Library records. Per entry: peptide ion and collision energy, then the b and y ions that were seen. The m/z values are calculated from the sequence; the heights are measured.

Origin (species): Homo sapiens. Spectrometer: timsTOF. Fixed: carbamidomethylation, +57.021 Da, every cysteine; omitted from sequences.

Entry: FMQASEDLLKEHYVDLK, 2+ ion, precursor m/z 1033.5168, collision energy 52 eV
- m/z 375.224 (I=6284) y3
- m/z 407.175 (I=5928) b3
- m/z 474.292 (I=10000) y4
- m/z 478.212 (I=7070) b4
- m/z 565.244 (I=6216) b5
- m/z 637.356 (I=928) y5
- m/z 694.286 (I=4285) b6
- m/z 774.414 (I=3999) y6
- m/z 809.313 (I=4429) b7
- m/z 903.457 (I=3999) y7
- m/z 922.398 (I=2856) b8
- m/z 1031.552 (I=3787) y8
- m/z 1035.482 (I=2357) b9
- m/z 1144.636 (I=3142) y9
- m/z 1257.720 (I=3357) y10
- m/z 1292.619 (I=1428) b11
- m/z 1372.747 (I=2000) y11
- m/z 1429.678 (I=6284) b12
- m/z 1501.790 (I=3857) y12
- m/z 1588.822 (I=5000) y13
- m/z 1659.859 (I=2715) y14

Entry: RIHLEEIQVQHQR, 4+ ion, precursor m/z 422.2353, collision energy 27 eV
- m/z 303.178 (I=10000) y2
- m/z 389.714 (I=8545) b6++
- m/z 440.236 (I=4683) y3
- m/z 520.335 (I=7593) b4
- m/z 568.295 (I=3037) y4
- m/z 667.363 (I=4050) y5
- m/z 778.421 (I=4558) b6
- m/z 795.422 (I=1519) y6
- m/z 891.505 (I=4241) b7

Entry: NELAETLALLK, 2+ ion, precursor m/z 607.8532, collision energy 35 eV
- m/z 244.093 (I=3333) b2
- m/z 357.177 (I=5649) b3
- m/z 373.281 (I=1019) y3
- m/z 444.318 (I=9814) y4
- m/z 557.402 (I=4167) y5
- m/z 658.450 (I=10000) y6
- m/z 787.492 (I=6479) y7
- m/z 842.425 (I=3982) b8
- m/z 858.529 (I=6943) y8
- m/z 971.614 (I=1945) y9
- m/z 1100.656 (I=2593) y10

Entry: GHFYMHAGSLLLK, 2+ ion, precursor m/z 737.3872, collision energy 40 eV
- m/z 342.156 (I=10000) b3
- m/z 373.281 (I=4333) y3
- m/z 505.219 (I=9917) b4
- m/z 573.397 (I=5332) y5
- m/z 630.419 (I=3916) y6
- m/z 636.260 (I=3916) b5
- m/z 701.456 (I=4500) y7
- m/z 773.319 (I=2500) b6
- m/z 838.515 (I=5249) y8
- m/z 844.356 (I=1750) b7
- m/z 969.555 (I=5752) y9
- m/z 988.409 (I=3333) b9
- m/z 1101.493 (I=3250) b10
- m/z 1132.618 (I=4167) y10
- m/z 1214.578 (I=5498) b11
- m/z 1327.662 (I=2666) b12

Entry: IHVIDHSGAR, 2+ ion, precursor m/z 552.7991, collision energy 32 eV
- m/z 251.150 (I=2749) b2
- m/z 303.178 (I=1670) y3
- m/z 350.219 (I=5654) b3
- m/z 390.210 (I=1704) y4
- m/z 463.303 (I=1791) b4
- m/z 527.268 (I=6836) y5
- m/z 578.330 (I=1495) b5
- m/z 642.295 (I=6626) y6
- m/z 715.389 (I=1600) b6
- m/z 755.379 (I=10000) y7
- m/z 854.448 (I=9111) y8
- m/z 930.479 (I=191) b9
- m/z 991.507 (I=1635) y9

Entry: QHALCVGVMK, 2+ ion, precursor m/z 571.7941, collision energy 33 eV
- m/z 266.125 (I=1638) b2
- m/z 278.153 (I=2854) y2
- m/z 337.162 (I=2184) b3
- m/z 377.222 (I=1761) y3
- m/z 434.243 (I=7520) y4
- m/z 450.246 (I=1116) b4
- m/z 533.312 (I=2656) y5
- m/z 610.277 (I=4492) b5
- m/z 693.342 (I=5532) y6
- m/z 709.345 (I=223) b6
- m/z 766.366 (I=1116) b7
- m/z 806.426 (I=4614) y7
- m/z 865.435 (I=1191) b8
- m/z 877.463 (I=10000) y8
- m/z 996.475 (I=1266) b9

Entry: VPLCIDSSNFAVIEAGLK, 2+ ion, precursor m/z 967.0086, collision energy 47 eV
- m/z 317.218 (I=3467) y3
- m/z 388.255 (I=10000) y4
- m/z 470.243 (I=2727) b4
- m/z 517.298 (I=3125) y5
- m/z 583.327 (I=4829) b5
- m/z 630.382 (I=4204) y6
- m/z 698.354 (I=7729) b6
- m/z 729.451 (I=3181) y7
- m/z 800.488 (I=625) y8
- m/z 872.418 (I=3125) b8
- m/z 947.556 (I=2329) y9
- m/z 986.461 (I=5000) b9
- m/z 1061.599 (I=568) y10
- m/z 1133.530 (I=2159) b10
- m/z 1148.631 (I=1250) y11
- m/z 1235.663 (I=3694) y12
- m/z 1463.774 (I=1932) y14

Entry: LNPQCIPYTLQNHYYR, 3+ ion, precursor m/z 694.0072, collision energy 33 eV
- m/z 325.187 (I=2152) b3
- m/z 440.707 (I=2025) y6++
- m/z 497.249 (I=1550) y7++
- m/z 501.246 (I=4873) y3
- m/z 613.276 (I=1582) b5
- m/z 638.305 (I=665) y4
- m/z 677.831 (I=10000) y10++
- m/z 726.360 (I=1013) b6
- m/z 734.373 (I=2310) y11++
- m/z 752.347 (I=3005) y5
- m/z 814.388 (I=1487) y12++
- m/z 880.406 (I=2373) y6
- m/z 926.944 (I=3323) y14++
- m/z 993.490 (I=2754) y7
- m/z 1094.538 (I=633) y8
- m/z 1354.654 (I=1076) y10

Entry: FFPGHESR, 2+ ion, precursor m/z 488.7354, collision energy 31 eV
- m/z 295.144 (I=2256) b2
- m/z 391.194 (I=1616) y3
- m/z 528.253 (I=5601) y4
- m/z 585.274 (I=3647) y5
- m/z 586.277 (I=2632) b5
- m/z 682.327 (I=10000) y6

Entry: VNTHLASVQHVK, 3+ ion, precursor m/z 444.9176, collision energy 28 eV
- m/z 246.181 (I=3533) y2
- m/z 315.166 (I=4268) b3
- m/z 349.203 (I=10000) y6++
- m/z 383.240 (I=2932) y3
- m/z 441.264 (I=6265) y8++
- m/z 452.225 (I=1600) b4
- m/z 511.299 (I=4866) y4
- m/z 565.309 (I=4199) b5
- m/z 610.367 (I=6001) y5
- m/z 617.339 (I=7798) y11++
- m/z 636.346 (I=5864) b6
- m/z 697.399 (I=7666) y6
- m/z 723.378 (I=5132) b7
- m/z 768.436 (I=7666) y7
- m/z 881.520 (I=3667) y8
- m/z 1018.579 (I=2534) y9

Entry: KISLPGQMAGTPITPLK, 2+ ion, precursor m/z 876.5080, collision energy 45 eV
- m/z 329.218 (I=5425) b3
- m/z 357.250 (I=10000) y3
- m/z 442.302 (I=8374) b4
- m/z 458.297 (I=5815) y4
- m/z 539.355 (I=7285) b5
- m/z 571.381 (I=5967) y5
- m/z 668.434 (I=6587) y6
- m/z 769.482 (I=3411) y7
- m/z 897.540 (I=3333) y9
- m/z 1028.581 (I=2015) y10
- m/z 1084.582 (I=3101) b11
- m/z 1181.635 (I=2947) b12
- m/z 1213.661 (I=4573) y12
- m/z 1294.719 (I=775) b13
- m/z 1310.714 (I=5967) y13